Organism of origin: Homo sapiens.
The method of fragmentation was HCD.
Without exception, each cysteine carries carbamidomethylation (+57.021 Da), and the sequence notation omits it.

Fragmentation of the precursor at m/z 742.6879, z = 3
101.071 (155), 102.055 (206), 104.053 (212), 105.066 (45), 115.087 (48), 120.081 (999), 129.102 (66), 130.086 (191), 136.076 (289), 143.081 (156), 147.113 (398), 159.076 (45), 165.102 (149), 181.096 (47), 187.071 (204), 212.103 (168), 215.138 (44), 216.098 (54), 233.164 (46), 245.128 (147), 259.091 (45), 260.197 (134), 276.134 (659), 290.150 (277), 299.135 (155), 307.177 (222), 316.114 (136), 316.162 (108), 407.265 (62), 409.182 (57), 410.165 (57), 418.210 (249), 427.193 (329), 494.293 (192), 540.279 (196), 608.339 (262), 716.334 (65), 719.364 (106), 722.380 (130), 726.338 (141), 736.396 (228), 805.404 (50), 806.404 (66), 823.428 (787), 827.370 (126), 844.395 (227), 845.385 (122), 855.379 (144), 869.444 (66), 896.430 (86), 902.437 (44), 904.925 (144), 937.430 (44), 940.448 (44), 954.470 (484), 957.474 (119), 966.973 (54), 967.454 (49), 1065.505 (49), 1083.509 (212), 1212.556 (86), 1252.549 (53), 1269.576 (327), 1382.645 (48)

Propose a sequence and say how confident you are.
AAFQPNSQIGEEMSQNSFIK (near certain, 99%)

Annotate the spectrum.
120.081: immonium F
823.428: y7+
276.134: int(FQ)
954.470: y8+
147.113: y1+
427.193: int(QPNS)
1269.576: y11+
290.150: b3+
608.339: y5+
418.210: b4+
736.396: y6+
844.395: b8+
104.053: immonium M
1083.509: y9+
102.055: immonium E
187.071: int(GE)
540.279: int(PNSQI)
494.293: y4+
130.086: y1-NH3+
212.103: int(PN)
143.081: b2+
101.071: immonium Q
299.135: int(PNS)
904.925: y16++
316.114: int(GEE)
260.197: y2+
827.370: b8-NH3+
957.474: b9+
719.364: y6-NH3+
1212.556: y10+
806.404: y7-NH3+
129.102: y1-H2O+
716.334: b7+
407.265: y3+
216.098: int(SQ)
1252.549: y11-NH3+
1065.505: y9-H2O+
115.087: a2+
259.091: int(EE)
159.076: int(GE-CO)
940.448: b9-NH3+